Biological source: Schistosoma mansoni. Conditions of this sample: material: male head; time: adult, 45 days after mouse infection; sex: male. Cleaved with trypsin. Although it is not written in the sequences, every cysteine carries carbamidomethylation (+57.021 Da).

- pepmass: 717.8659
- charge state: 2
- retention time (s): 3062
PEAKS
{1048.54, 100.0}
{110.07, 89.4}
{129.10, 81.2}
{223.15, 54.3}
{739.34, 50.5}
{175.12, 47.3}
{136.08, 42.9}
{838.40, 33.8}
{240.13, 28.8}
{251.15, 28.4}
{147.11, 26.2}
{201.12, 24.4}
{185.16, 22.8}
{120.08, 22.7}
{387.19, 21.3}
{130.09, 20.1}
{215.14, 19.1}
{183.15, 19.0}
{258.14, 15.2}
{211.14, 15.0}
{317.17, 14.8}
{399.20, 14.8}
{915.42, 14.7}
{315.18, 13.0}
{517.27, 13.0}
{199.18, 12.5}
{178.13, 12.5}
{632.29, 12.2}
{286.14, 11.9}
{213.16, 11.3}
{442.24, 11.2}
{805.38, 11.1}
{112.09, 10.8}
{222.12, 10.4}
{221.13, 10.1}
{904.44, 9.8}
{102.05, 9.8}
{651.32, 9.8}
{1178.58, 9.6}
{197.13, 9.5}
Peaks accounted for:
175.12	y(1) +R
739.34	y(7)
838.40	y(8) +V
1048.54	y(10) +PL
258.14	b(2) +EK
387.19	b(3) +E
240.13	b(2)-H2O
102.05	a(1)
112.09	immonium R-NH3
120.08	immonium F
Interpretation: EKEPLVGSSEFGR (90%)
Modifications: none; Formula: C62H99N17O22; Monoisotopic mass: 1433.7151 Da; Precursor mass error: +1.5 ppm; Backbone bonds with an ion: 5 of 12; Species: Schistosoma mansoni; Precursor neutral mass: 1433.717 Da; Order not shown by the fragments: E1-K2, P4-L5, G7-G12